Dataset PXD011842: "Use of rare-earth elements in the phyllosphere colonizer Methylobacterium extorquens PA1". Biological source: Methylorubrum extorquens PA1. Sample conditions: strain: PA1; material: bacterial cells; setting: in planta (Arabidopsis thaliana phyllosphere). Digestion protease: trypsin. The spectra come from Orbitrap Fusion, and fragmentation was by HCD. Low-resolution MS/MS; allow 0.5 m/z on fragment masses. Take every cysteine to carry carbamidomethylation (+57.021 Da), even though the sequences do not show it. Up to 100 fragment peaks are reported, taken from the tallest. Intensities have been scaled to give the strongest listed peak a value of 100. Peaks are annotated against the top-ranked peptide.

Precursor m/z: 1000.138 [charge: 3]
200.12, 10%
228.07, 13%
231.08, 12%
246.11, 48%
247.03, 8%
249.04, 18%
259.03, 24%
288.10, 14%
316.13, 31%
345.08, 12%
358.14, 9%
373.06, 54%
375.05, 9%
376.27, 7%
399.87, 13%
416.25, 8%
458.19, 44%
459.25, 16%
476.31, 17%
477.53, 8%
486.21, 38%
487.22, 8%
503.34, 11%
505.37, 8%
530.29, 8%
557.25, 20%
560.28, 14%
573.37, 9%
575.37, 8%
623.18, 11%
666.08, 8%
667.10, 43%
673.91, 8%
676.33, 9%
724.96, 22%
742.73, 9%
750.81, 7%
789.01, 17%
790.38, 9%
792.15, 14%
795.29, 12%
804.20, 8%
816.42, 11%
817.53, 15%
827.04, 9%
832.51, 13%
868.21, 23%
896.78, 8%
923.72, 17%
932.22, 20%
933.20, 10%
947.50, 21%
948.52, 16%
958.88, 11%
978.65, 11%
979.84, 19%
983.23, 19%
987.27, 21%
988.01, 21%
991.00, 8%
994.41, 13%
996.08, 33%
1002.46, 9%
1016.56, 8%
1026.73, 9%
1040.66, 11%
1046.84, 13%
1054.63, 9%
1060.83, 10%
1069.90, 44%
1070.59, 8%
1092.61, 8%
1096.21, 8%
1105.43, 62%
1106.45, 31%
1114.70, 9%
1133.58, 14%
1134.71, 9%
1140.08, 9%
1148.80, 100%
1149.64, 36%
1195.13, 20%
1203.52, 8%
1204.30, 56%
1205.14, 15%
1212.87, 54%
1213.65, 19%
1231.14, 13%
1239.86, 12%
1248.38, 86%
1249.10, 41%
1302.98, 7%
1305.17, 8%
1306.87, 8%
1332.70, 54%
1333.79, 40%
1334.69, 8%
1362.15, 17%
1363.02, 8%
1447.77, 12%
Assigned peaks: {"246.11": "y2 +AR", "503.34": "y5 +AAD", "560.28": "y6 +G", "816.42": "y8 +QQ", "947.50": "y9 +M", "1133.58": "y11 +SV", "1332.70": "y13 +AK", "667.10": "y13^2+", "1447.77": "y14 +N[+0.9840]", "789.01": "y15^2+ +E", "868.21": "y17^2+ +SA", "932.22": "y18^2+ +Q", "996.08": "y19^2+ +Q", "1069.90": "y20^2+ +F", "1105.43": "y21^2+ +A", "1148.80": "y22^2+ +S", "1212.87": "y23^2+ +Q", "1248.38": "y24^2+ +A", "575.37": "b6", "790.38": "b8 +QS", "1026.73": "b20^2+", "228.07": "y2-H2O", "1096.21": "y21-H2O^2+", "1203.52": "y23-H2O^2+", "316.13": "b3-H2O", "557.25": "b6-H2O", "486.21": "b5-H2O or y5-NH3", "994.41": "prec-H2O^3+", "948.52": "y9 isotope", "1134.71": "y11 isotope", "1333.79": "y13 isotope"}
Ranked matches:
1. EFGGLAQSAFQQSAEN[+0.9840]AKSVMQQGAADAR (fairly high, 95%)
Modifications: deamidation on N16 | Molecular formula: C125H196N38O46S | Calculated monoisotopic mass: 2997.3887 Da | Cleavages seen: 17 of 28 | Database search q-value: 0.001 | Precursor neutral mass: 2997.392 Da